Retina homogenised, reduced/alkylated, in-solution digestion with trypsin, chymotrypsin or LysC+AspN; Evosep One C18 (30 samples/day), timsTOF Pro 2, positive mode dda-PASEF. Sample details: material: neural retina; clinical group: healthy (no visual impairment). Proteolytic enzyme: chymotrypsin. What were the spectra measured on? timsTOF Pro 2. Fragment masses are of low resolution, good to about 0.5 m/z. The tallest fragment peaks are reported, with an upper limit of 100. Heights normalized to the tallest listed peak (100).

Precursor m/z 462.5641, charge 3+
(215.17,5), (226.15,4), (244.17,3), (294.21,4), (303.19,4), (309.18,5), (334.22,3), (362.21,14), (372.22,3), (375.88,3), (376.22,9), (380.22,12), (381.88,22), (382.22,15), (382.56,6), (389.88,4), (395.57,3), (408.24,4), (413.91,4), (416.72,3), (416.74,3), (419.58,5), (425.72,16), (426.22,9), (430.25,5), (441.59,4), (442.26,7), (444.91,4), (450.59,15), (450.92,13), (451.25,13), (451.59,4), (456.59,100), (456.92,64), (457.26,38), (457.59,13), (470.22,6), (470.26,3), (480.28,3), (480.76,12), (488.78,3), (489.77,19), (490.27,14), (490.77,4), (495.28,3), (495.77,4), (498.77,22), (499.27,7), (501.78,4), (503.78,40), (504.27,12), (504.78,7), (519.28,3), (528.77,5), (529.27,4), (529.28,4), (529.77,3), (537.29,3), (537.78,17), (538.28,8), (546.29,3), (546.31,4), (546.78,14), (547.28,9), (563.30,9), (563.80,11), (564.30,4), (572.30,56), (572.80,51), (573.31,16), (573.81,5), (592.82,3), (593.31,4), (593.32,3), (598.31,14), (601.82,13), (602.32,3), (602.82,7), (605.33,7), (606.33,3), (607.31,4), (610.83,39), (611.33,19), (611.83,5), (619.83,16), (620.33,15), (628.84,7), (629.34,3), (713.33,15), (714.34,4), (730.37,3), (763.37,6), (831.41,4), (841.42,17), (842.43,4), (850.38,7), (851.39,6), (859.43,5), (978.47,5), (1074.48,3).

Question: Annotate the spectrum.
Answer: y2 at 294.21 | y4 at 537.29 | y6 at 763.37 | y8++ at 503.78 | y9++ at 572.30 | b3 at 380.22 | b9++ at 546.78 | b10++ at 610.83 | y4-H2O at 519.28 | y7-H2O++ at 451.25 | y9-H2O++ at 563.30 | y10-H2O++ at 619.83 | b3-H2O at 362.21 | b9-H2O++ at 537.78 | b10-H2O++ at 601.82 | a2 at 215.17 | y9+++ or y6++ at 381.88 | prec-H2O+++ at 456.59

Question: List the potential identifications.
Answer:
* ELHSRPEQDKF	near certain

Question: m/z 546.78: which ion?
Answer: Peak at m/z 546.78, assigned b9++: the first 9 residues (ELHSRPEQD), charge 2+.